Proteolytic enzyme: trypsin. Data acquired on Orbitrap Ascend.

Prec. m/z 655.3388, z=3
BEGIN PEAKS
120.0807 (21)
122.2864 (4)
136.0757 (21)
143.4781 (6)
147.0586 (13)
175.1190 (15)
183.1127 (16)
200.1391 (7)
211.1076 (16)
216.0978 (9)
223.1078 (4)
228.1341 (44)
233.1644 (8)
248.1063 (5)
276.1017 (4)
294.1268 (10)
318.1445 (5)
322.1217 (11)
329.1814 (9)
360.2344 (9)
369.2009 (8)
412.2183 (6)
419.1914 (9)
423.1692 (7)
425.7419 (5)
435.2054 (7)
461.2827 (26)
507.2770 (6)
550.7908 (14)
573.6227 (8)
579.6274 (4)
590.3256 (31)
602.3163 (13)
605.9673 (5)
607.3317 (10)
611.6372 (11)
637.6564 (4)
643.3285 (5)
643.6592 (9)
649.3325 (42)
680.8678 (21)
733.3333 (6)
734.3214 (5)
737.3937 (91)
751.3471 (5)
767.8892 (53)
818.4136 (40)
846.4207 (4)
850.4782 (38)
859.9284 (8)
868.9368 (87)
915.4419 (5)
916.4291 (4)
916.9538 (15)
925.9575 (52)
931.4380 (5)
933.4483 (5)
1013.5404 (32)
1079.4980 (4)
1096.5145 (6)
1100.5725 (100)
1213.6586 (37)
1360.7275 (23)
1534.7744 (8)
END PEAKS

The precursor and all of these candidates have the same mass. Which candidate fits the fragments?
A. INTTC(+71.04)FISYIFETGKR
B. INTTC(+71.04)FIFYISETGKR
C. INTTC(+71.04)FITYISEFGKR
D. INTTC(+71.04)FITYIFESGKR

A = INTTC(+71.04)FISYIFETGKR. Ion matches (b and y): 24 for A, 18 for B, 16 for C and 16 for D.

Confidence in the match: probable, 90%
Explained peaks: imm(F) 120.0807 | imm(Y) 136.0757 | y1 175.1190 | a2 200.1391 | b2-NH3 211.1076 | int NT 216.0978 | b2 228.1341 | int TC(+71.04)-CO 248.1063 | int TC(+71.04) 276.1017 | int C(+71.04)F-CO 294.1268 | int C(+71.04)F 322.1217 | b3 329.1814 | y3 360.2344 | y6++ 369.2009 | b4-H2O 412.2183 | int TC(+71.04)F 423.1692 | y7++ 425.7419 | int C(+71.04)FI 435.2054 | y4 461.2827 | y8++ 507.2770 | y9++ 550.7908 | y14+++ 579.6274 | y5 590.3256 | y10++ 607.3317 | parent-H2O+++ 649.3325 | y11++ 680.8678 | b6-H2O 733.3333 | b6-NH3 734.3214 | y6 737.3937 | b6 751.3471 | y12++ 767.8892 | y13++ 818.4136 | b7-H2O 846.4207 | y7 850.4782 | y14-H2O++ 859.9284 | y14++ 868.9368 | y15-H2O++ 916.9538 | y15++ 925.9575 | b8-H2O 933.4483 | y8 1013.5404 | b9-H2O 1096.5145 | y9 1100.5725 | y10 1213.6586 | y11 1360.7275 | y12 1534.7744